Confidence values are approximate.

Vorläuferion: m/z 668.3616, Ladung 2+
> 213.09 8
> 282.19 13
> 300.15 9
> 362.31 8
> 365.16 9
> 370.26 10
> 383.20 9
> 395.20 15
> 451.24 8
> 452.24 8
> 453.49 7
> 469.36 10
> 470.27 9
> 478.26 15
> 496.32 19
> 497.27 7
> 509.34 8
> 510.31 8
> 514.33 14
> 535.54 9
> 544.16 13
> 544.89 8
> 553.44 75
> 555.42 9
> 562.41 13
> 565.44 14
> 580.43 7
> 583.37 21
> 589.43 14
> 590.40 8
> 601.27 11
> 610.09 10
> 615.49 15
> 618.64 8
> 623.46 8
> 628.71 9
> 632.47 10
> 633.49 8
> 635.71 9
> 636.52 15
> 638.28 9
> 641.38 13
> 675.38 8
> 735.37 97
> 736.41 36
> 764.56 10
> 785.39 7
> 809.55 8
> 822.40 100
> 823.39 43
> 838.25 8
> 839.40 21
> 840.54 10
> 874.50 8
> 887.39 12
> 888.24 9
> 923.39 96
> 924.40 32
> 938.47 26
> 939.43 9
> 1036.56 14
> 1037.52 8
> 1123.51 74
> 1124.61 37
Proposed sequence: VLSLTSPEFTNK
ID confidence: 99%
Modified residues: none | Molecular formula: C60H98N14O20 | Share of listed intensity explained: 65% | Backbone bonds with an ion: 8 of 11 | Organism: Trypanosoma cruzi
Explained peaks: 213.09 b2; 282.19 b3-H2O; 300.15 b3; 362.31 y3; 395.20 b4-H2O; 496.32 b5-H2O; 509.34 y4; 514.33 b5; 553.44 y10-H2O^2+; 562.41 y10^2+; 583.37 b6-H2O; 601.27 b6; 638.28 y5; 735.37 y6; 736.41 y6 isotope; 809.55 b8-H2O; 822.40 y7; 823.39 y7 isotope; 923.39 y8; 924.40 y8 isotope; 1036.56 y9; 1037.52 y9 isotope; 1123.51 y10; 1124.61 y10 isotope

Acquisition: The sample originates from Trypanosoma cruzi Dm28c. The sample: strain: Dm28c; genotype: wild type. Protease for the digest: trypsin. Measurements were performed with LTQ Orbitrap XL ETD as the instrument. Fragments were measured at unit resolution, so match them within 0.5 m/z.